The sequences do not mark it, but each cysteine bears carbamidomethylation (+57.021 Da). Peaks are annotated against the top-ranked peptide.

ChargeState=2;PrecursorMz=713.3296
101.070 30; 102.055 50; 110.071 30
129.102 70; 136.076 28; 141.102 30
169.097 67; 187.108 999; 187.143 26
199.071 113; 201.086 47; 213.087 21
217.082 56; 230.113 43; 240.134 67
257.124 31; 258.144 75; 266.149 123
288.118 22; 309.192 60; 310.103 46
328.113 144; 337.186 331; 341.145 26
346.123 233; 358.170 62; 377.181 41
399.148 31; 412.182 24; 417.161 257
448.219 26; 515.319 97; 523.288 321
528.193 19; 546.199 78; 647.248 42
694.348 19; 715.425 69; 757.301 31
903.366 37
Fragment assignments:
187.108,y2 +PA
258.144,y3 +A
523.288,y6 +PPA
217.082,b2 +(ac)-SS
346.123,b3 +E
417.161,b4 +A
546.199,b5 +E
647.248,b6 +T
903.366,b8 +QQ
169.097,y2-H2O
240.134,y3-H2O
199.071,b2-H2O
328.113,b3-H2O
399.148,b4-H2O
528.193,b5-H2O
757.301,b7-H2O
102.055,a1
201.086,int. EA
230.113,int. TQ
257.124,int. QQ
266.149,int. PPA
288.118,int. SEA
337.186,int. PPAA
358.170,int. TQQ
101.070,Q immonium
Proposed peptide: (ac)-SSEAETQQPPAAPA 0.99
Modified residues: acetylation on the N-terminus; Molecular formula: C59H92N16O25

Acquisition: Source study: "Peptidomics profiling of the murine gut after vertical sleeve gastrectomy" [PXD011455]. Sample species: Mus musculus. Prep note: protease digestion skipped. The spectra were recorded on Q Exactive.